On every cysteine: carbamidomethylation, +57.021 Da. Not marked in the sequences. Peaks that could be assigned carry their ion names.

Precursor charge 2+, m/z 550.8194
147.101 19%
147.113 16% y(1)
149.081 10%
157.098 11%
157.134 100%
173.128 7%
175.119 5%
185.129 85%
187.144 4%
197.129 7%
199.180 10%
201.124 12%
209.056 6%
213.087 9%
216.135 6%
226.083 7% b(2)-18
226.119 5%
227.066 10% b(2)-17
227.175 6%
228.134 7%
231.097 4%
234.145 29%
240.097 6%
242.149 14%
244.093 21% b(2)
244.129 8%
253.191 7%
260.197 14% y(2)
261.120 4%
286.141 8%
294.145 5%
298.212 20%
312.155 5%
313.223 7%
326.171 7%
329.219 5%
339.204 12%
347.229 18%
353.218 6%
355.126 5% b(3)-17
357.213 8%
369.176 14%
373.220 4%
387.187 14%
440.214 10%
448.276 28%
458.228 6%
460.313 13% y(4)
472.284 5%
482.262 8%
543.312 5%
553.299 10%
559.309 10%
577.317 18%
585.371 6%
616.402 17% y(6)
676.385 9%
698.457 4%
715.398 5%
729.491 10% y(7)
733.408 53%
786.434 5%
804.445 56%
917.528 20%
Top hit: DQQLGVSIIK
Conf.: 0.90
Mods: none | Calculated mass: 1099.6237 Da | Mass error: +0.5 ppm | Matched intensity: 13% | Bonds covered: 6 of 9 | Source protein: Heat shock protein 60 (MMYC01_201385, A0A175WCI9) | Protein positions: 463-472 | Neutral mass: 1099.624 Da | Termini: one end was not made by the enzyme | Residues whose order the peaks leave open: D1-Q2, G5-V6, S7-I8

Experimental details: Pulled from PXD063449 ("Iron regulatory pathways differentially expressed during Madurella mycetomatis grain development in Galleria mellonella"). The sample was sourced from Madurella mycetomatis. Protease: trypsin. Measured on Q Exactive (HCD).